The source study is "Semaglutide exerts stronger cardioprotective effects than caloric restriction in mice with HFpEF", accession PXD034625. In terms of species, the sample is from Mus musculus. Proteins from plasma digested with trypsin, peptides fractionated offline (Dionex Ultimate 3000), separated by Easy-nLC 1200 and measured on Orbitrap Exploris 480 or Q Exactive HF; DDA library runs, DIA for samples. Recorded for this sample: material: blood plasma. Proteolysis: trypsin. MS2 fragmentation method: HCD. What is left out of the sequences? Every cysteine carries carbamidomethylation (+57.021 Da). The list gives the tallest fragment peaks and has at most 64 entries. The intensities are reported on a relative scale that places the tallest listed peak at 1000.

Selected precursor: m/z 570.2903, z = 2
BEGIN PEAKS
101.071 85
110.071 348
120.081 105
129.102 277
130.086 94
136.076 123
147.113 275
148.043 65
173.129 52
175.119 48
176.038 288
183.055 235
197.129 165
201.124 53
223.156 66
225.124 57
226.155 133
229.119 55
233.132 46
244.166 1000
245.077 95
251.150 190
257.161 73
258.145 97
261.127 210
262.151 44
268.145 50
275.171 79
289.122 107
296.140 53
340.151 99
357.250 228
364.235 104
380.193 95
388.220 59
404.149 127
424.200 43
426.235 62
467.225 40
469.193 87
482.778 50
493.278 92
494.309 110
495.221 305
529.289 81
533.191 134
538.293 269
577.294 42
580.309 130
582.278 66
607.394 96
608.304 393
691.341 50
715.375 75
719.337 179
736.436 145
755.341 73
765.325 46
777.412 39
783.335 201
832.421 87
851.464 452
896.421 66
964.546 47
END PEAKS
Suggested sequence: (+27.99)-M(+15.99)IDELHLPK
Reliability: probable
Mods: formylation on the N-terminus and oxidation on M1; Elemental formula: C50H82N12O16S; Theoretical neutral mass: 1138.5692 Da; Bonds covered: 8 of 8; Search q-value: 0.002; Protein match: Serine protease inhibitor A3N (Serpina3n, Q91WP6); Location: 305-313; Precursor neutral mass: 1138.566 Da
Fragment matches:
ion	m/z
imm. H	110.071
y1-H2O+	129.102
y1-NH3+	130.086
y1+	147.113
a1+	148.043
b1+	176.038
internal ID-CO	201.124
internal LH-CO	223.156
b2-CH4SO+	225.124
y2-H2O+	226.155
internal ID	229.119
y2+	244.166
internal DE	245.077
internal LH	251.150
a2+	261.127
b2+	289.122
b3-CH4SO+	340.151
y3+	357.250
internal LHL	364.235
internal ELH	380.193
b3+	404.149
y7++	426.235
b4-CH4SO+	469.193
y8++	482.778
internal ELHL	493.278
y4+	494.309
internal DELH	495.221
b4+	533.191
precursor-CH4SO++	538.293
b5-CH4SO+	582.278
y5+	607.394
b6-CH4SO+	719.337
y6+	736.436
a6+	755.341
b6-H2O+	765.325
b6+	783.335
b7-CH4SO+	832.421
y7+	851.464
b7+	896.421
y8+	964.546